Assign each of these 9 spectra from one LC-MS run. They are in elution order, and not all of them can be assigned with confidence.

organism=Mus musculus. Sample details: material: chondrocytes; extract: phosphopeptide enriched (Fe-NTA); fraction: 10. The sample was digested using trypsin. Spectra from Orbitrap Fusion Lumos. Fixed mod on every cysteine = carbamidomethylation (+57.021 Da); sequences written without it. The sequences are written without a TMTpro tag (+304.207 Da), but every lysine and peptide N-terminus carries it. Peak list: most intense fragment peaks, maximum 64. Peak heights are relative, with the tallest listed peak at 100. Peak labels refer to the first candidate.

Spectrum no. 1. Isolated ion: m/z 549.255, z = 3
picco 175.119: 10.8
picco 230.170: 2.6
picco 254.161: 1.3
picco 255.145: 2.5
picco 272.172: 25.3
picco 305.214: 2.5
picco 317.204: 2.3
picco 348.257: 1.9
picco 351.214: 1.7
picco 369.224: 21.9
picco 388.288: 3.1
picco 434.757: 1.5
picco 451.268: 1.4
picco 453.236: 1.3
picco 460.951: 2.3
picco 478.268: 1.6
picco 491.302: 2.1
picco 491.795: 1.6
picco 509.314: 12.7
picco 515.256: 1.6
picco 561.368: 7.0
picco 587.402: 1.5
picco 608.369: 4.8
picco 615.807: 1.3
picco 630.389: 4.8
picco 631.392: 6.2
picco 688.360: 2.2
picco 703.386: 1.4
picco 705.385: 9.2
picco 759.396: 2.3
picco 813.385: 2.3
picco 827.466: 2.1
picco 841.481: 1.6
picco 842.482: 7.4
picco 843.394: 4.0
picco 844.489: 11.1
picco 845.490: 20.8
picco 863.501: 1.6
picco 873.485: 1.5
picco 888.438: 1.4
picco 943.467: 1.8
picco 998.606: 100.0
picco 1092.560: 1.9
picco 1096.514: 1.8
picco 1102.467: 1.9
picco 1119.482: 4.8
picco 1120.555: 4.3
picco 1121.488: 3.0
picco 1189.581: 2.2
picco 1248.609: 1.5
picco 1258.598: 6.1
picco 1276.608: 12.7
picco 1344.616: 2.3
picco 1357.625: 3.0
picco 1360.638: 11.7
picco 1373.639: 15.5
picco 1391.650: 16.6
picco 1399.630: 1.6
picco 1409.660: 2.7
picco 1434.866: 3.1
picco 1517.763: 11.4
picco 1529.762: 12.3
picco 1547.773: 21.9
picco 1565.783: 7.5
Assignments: 272.172 = y2, 1276.608 = b9-H3PO4, 175.119 = y1, 705.385 = b3, 1120.555 = b7, 843.394 = y8-H3PO4, 255.145 = y2-NH3, 305.214 = intact tag, 759.396 = b4-NH3, 688.360 = b3-NH3, 1189.581 = b8-H2O, 1092.560 = a7, 515.256 = y5-H3PO4, 888.438 = b5-NH3, 254.161 = y2-H2O, 453.236 = b5++
Rank 1: ERDAEQSSS[Phospho]PR, 90%; or ERDAEQSS[Phospho]SPR, 5%
The doubt is over which residue is modified.
Modifications: phosphorylation on S9
Observed mass: 1644.743 Da

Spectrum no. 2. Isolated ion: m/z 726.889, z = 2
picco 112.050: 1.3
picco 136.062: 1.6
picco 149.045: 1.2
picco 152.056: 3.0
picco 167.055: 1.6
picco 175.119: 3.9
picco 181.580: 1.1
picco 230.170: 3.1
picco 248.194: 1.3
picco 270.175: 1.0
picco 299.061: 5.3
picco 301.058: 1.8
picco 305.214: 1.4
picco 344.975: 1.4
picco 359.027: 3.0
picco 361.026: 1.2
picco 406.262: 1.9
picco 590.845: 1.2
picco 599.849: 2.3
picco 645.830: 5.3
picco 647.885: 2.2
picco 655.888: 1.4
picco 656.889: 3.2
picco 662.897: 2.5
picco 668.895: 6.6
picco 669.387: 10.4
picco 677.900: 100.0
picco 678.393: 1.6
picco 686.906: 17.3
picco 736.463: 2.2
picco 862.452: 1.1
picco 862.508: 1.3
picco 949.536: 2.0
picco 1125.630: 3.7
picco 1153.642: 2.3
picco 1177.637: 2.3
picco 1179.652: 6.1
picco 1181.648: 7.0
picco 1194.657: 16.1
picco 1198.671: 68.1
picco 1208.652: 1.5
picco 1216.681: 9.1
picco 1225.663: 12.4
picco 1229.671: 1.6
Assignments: 677.900 = precursor-H3PO4++, 175.119 = y1, 736.463 = y3, 949.536 = y6-H3PO4, 406.262 = b1, 305.214 = intact tag, 862.508 = y5-H3PO4, 590.845 = b6-H3PO4++
Rank 1: TSGS[Phospho]KER, 75%; or TS[Phospho]GSKER, 25%
The doubt is over which residue is modified.
Observed mass: 1451.763 Da

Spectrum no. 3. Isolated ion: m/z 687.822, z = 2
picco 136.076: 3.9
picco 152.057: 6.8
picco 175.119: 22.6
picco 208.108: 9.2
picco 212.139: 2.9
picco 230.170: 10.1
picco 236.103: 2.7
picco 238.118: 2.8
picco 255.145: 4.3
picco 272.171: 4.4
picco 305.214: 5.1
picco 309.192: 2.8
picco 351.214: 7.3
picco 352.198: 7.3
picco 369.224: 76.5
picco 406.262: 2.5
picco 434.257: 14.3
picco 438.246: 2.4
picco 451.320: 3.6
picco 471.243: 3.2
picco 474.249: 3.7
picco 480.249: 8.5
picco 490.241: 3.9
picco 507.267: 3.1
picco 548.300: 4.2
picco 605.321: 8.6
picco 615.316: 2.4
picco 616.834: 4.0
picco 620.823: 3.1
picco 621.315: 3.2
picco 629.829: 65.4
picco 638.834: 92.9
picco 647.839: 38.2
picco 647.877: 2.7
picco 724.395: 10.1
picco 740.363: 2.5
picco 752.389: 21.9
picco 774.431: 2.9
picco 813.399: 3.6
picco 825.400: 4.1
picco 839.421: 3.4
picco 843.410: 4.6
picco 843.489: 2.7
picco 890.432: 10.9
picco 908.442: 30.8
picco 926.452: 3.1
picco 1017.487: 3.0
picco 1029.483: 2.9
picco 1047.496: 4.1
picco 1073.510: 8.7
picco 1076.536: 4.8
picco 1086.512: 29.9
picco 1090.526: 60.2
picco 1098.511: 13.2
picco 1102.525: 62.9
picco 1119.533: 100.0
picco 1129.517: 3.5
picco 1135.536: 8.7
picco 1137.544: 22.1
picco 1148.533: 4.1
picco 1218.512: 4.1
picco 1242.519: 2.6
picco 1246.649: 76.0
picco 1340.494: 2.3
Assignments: 638.834 = precursor-H3PO4++, 369.224 = y3, 908.442 = b6-H3PO4, 175.119 = y1, 752.389 = b4, 434.257 = b1, 724.395 = a4, 605.321 = b3, 352.198 = y3-NH3, 351.214 = y3-H2O, 305.214 = intact tag, 843.410 = y8-H3PO4, 272.171 = y2, 255.145 = y2-NH3, 548.300 = b2, 839.421 = b5, 406.262 = a1, 438.246 = y4-H3PO4
Rank 1: ENGFSS[Phospho]PPR, 99%
Modifications: phosphorylation on S6
Observed mass: 1373.629 Da

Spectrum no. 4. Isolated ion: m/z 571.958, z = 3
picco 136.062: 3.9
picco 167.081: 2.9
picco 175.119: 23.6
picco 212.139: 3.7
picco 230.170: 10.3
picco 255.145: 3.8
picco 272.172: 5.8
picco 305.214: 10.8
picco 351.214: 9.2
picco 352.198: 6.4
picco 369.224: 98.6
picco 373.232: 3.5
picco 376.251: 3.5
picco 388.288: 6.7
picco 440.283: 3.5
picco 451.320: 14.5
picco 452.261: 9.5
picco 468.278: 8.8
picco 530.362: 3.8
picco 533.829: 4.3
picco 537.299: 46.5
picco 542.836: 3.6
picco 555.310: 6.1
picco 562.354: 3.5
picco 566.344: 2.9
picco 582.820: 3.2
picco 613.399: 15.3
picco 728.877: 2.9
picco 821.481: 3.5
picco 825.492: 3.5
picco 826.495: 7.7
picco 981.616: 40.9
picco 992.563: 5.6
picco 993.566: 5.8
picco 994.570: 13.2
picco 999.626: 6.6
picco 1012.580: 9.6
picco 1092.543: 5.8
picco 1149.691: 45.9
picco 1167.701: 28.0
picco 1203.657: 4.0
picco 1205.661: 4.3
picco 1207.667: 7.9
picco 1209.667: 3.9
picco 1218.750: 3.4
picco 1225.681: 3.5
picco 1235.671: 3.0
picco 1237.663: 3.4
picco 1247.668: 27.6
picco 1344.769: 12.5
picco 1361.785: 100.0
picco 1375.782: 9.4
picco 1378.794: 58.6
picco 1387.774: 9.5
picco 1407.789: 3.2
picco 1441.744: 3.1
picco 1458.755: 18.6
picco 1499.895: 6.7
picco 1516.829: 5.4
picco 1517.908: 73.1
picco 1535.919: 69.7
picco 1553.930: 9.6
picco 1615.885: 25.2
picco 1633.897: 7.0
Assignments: 369.224 = y3, 537.299 = b2-H3PO4, 981.616 = y6-H3PO4, 1247.668 = b5-H3PO4, 175.119 = y1, 305.214 = intact tag, 452.261 = y4-H3PO4, 351.214 = y3-H2O, 468.278 = b1, 352.198 = y3-NH3, 272.172 = y2, 533.829 = b4-H3PO4++, 255.145 = y2-NH3, 440.283 = a1, 582.820 = b4++
Rank 1: YS[Phospho]PKT[Phospho]PPR, 99%
Modifications: phosphorylation on S2 and phosphorylation on T5
Observed mass: 1712.852 Da

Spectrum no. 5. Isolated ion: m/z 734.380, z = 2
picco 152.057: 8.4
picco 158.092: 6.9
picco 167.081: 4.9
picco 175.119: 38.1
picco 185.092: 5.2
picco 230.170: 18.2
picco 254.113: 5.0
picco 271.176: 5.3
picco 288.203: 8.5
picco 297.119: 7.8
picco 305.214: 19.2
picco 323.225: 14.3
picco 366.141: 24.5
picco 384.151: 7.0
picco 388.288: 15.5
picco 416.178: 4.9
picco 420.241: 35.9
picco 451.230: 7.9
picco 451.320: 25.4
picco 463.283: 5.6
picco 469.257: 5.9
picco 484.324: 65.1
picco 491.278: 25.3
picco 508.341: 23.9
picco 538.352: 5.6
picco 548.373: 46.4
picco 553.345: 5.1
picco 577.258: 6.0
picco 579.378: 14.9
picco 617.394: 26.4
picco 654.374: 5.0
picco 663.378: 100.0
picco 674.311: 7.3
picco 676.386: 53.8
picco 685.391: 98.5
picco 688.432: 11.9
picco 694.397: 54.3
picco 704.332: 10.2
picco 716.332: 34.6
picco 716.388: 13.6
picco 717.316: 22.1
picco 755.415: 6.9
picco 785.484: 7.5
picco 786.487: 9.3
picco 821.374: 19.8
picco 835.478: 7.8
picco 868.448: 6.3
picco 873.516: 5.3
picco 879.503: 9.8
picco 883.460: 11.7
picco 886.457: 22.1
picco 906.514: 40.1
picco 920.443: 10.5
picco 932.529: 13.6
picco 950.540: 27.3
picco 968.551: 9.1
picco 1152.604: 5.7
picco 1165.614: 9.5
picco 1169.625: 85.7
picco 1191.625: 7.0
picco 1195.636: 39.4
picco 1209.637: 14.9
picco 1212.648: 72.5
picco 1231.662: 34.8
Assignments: 685.391 = precursor-H3PO4++, 484.324 = y4, 175.119 = y1, 420.241 = b1, 950.540 = y9-H3PO4, 491.278 = b2, 886.457 = b6-H3PO4, 305.214 = intact tag, 716.388 = b4, 879.503 = y8-H3PO4, 288.203 = y2, 158.092 = y1-NH3, 463.283 = a2, 271.176 = y2-NH3, 553.345 = y5-H3PO4
Rank 1: DAPQTS[Phospho]PVLR, 95%
Modifications: phosphorylation on S6
Observed mass: 1466.745 Da

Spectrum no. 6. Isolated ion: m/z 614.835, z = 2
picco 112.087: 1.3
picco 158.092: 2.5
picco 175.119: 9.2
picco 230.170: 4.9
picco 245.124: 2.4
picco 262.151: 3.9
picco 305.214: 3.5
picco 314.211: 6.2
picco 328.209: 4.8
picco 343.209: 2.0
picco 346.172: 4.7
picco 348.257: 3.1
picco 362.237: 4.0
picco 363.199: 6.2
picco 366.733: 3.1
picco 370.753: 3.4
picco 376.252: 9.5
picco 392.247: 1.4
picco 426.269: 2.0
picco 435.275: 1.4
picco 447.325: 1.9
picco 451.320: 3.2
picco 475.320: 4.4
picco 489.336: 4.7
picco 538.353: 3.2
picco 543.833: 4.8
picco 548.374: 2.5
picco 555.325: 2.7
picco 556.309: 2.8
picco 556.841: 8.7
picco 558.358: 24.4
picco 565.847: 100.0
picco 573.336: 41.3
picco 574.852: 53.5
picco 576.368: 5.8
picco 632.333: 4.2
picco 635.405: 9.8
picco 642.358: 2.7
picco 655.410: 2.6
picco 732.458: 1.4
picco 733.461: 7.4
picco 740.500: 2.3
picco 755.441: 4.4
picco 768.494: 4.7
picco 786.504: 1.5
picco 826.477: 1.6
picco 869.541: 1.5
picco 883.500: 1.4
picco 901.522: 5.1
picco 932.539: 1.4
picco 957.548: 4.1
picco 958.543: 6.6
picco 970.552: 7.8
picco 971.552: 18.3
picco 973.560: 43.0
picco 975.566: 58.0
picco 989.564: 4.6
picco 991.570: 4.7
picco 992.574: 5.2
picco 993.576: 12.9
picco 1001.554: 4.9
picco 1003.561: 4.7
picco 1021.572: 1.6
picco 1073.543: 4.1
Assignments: 565.847 = precursor-H3PO4++, 573.336 = y5, 558.358 = b3-H3PO4, 376.252 = b1, 175.119 = y1, 363.199 = y3, 768.494 = b5-H3PO4, 489.336 = b2, 346.172 = y3-NH3, 755.441 = y7-H3PO4, 262.151 = y2, 305.214 = intact tag, 348.257 = a1, 556.309 = y5-NH3, 642.358 = y6-H3PO4, 555.325 = y5-H2O, 655.410 = b4-H3PO4, 158.092 = y1-NH3, 245.124 = y2-NH3, 869.541 = b6-H3PO4, 112.087 = R-NH3 immonium
Rank 1: ALS[Phospho]PITSR, 99%
Modifications: phosphorylation on S3
Observed mass: 1227.655 Da

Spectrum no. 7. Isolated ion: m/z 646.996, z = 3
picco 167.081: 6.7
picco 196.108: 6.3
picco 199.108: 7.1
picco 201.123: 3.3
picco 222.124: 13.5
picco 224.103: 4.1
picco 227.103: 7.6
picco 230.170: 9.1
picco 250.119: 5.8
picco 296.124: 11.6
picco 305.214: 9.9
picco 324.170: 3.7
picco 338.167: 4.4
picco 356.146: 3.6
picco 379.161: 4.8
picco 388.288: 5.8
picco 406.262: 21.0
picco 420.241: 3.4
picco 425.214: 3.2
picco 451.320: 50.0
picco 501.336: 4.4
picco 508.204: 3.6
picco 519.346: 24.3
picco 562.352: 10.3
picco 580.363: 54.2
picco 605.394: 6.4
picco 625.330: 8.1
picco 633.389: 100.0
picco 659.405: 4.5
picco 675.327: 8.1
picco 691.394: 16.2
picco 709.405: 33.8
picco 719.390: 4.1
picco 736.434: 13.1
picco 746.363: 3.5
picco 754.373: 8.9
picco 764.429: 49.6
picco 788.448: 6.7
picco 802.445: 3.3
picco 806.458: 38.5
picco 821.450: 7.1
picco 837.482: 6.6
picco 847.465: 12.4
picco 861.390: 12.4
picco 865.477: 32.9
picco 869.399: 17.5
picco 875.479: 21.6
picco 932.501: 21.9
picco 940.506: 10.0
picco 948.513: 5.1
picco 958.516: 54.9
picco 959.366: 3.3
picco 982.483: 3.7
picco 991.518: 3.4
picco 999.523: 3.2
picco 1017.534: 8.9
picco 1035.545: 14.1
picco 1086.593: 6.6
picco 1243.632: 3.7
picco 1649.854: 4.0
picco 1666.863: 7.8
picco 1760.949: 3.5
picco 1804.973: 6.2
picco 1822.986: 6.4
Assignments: 633.389 = b3, 580.363 = y2, 451.320 = y1, 764.429 = b4, 806.458 = y4, 709.405 = y3, 865.477 = b5, 519.346 = b2, 875.479 = y5-H3PO4, 406.262 = b1, 691.394 = y3-H2O, 1035.545 = b7-H3PO4, 736.434 = a4, 847.465 = b5-H2O, 562.352 = y2-H2O, 305.214 = intact tag, 227.103 = internal PE, 199.108 = internal PE-CO, 788.448 = y4-H2O, 837.482 = a5, 605.394 = a3, 948.513 = b6-H2O, 501.336 = b2-H2O, 356.146 = internal PEE
Rank 1: TLNMTTS[Phospho]PEEK, 95%
Modifications: phosphorylation on S7
Observed mass: 1937.966 Da

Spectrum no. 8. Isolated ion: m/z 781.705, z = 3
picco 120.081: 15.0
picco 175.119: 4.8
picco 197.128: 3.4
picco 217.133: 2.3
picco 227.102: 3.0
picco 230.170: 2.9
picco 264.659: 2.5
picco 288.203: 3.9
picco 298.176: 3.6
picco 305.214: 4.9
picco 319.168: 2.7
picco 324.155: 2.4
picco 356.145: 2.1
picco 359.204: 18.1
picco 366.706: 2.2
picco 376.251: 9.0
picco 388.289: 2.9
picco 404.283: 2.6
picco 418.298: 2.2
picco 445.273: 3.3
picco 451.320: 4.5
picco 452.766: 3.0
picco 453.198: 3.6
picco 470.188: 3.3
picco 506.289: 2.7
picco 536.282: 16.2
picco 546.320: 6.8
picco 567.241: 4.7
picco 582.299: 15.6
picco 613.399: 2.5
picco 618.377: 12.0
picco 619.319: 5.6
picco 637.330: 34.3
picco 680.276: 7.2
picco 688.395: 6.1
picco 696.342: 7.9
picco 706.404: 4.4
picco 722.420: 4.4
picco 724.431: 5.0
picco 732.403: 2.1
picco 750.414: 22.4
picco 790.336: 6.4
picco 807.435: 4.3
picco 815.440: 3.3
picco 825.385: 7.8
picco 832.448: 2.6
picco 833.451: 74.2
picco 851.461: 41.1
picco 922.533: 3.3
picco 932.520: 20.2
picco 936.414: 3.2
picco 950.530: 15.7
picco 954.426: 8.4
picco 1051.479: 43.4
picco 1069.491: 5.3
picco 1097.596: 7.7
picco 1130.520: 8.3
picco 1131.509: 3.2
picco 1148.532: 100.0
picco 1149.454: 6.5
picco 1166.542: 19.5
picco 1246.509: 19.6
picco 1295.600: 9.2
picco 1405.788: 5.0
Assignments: 1148.532 = y11-H3PO4, 833.451 = b5-H2O, 1051.479 = y10-H3PO4, 851.461 = b5, 637.330 = b3, 750.414 = b4, 932.520 = b6-H2O, 1246.509 = y11, 359.204 = y3, 536.282 = b2, 950.530 = b6, 582.299 = y6-H3PO4, 120.081 = F immonium, 1295.600 = y12-H3PO4, 376.251 = b1, 954.426 = y9-H3PO4, 696.342 = y7-H3PO4, 825.385 = y8-H3PO4, 1097.596 = b7, 680.276 = y6, 1149.454 = y10, 619.319 = b3-H2O, 305.214 = intact tag, 175.119 = y1, 567.241 = internal PPEEN, 722.420 = a4, 453.198 = internal PPEE, 470.188 = internal PEEN, 922.533 = a6, 227.102 = internal PE, 324.155 = internal PPE, 732.403 = b4-H2O, 356.145 = internal PEE
Rank 1: ACTLTVFPPEENPGS[Phospho]PSR, 99%
Modifications: phosphorylation on S15
Observed mass: 2342.093 Da

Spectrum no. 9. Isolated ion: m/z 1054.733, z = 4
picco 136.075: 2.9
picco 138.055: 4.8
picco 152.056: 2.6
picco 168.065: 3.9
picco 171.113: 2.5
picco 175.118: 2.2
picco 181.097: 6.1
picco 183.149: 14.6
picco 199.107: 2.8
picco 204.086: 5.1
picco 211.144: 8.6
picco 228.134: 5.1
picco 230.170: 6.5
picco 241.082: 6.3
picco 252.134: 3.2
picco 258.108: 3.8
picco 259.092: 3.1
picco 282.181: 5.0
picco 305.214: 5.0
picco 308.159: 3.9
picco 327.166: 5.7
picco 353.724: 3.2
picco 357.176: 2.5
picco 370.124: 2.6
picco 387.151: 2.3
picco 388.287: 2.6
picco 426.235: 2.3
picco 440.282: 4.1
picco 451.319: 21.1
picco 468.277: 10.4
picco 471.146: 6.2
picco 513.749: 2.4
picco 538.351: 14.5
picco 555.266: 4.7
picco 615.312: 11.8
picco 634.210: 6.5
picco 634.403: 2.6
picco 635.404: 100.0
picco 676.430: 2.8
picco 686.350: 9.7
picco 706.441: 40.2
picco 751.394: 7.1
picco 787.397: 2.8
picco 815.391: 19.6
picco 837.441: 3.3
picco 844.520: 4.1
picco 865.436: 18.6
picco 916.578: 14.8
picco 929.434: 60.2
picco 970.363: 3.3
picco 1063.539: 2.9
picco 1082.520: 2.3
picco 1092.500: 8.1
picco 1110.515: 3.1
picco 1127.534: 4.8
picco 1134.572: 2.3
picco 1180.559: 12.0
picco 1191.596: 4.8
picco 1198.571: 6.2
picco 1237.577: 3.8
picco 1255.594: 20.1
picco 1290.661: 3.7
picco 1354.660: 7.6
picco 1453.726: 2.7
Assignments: 635.404 = y3, 929.434 = b5, 706.441 = y4, 451.319 = y1, 1255.594 = b9, 815.391 = b4, 865.436 = b5-CH4SO, 916.578 = y6, 183.149 = internal PI-CO, 538.351 = y2, 1180.559 = b8-H2O, 615.312 = b2, 468.277 = b1, 686.350 = b3, 211.144 = internal PI, 1354.660 = b10, 751.394 = b4-CH4SO, 241.082 = internal EE-H2O, 1198.571 = b8, 181.097 = internal PT-H2O, 327.166 = internal PTAG, 228.134 = internal VQ, 282.181 = internal PIA, 305.214 = intact tag, 1127.534 = b7, 1191.596 = b9-CH4SO, 440.282 = a1, 258.108 = internal QE, 1237.577 = b9-H2O, 1290.661 = b10-CH4SO, 353.724 = y4++, 259.092 = internal EE, 1110.515 = b7-NH3, 1063.539 = b7-CH4SO, 136.075 = Y immonium, 787.397 = a4, 199.107 = internal PT, 1453.726 = b11, 171.113 = internal PT-CO, 357.176 = internal VQE, 387.151 = internal QEE, 1134.572 = b8-CH4SO, 426.235 = internal PTAGV
Rank 1: YM[Oxidation]AENPTAGVVQEEEEDNLEYDS[Phospho]DGNPIAPSK, 60%; or YM[Oxidation]AENPTAGVVQEEEEDNLEY[Phospho]DSDGNPIAPSK, 25%
The doubt is over which residue is modified.
Observed mass: 4214.903 Da